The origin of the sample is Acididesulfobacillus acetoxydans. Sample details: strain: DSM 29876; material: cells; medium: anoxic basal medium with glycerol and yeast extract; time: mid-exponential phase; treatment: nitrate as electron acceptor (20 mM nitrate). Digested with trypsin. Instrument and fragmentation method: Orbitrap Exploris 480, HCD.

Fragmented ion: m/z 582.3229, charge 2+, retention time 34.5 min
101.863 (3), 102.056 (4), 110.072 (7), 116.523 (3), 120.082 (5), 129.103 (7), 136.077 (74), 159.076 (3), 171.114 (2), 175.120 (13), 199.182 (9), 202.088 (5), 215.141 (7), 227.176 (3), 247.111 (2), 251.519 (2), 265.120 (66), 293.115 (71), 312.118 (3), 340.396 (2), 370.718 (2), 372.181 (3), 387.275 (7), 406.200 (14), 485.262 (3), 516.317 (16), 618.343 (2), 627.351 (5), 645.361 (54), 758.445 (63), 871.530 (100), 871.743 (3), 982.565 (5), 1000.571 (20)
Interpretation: YELLEELVR
Match probability: 0.99
Alternative assignments: -
PTMs: none
Calculated mass: 1162.6234 Da
Error: +6.7 ppm
Explained intensity: 90%
Cleavages seen: 7 of 8
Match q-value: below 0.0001
Taxon: Acididesulfobacillus acetoxydans
Neutral mass: 1162.631 Da
Ion assignments:
ion	m/z
immonium E	102.056
immonium Y	136.077
y1	175.120
int LL-CO	199.182
int LL	227.176
a2	265.120
b2	293.115
y6-H2O++	370.718
int LEE	372.181
y3	387.275
b3	406.200
int ELLE	485.262
y4	516.317
y5-H2O	627.351
y5	645.361
y6	758.445
y7	871.530
y8-H2O	982.565
y8	1000.571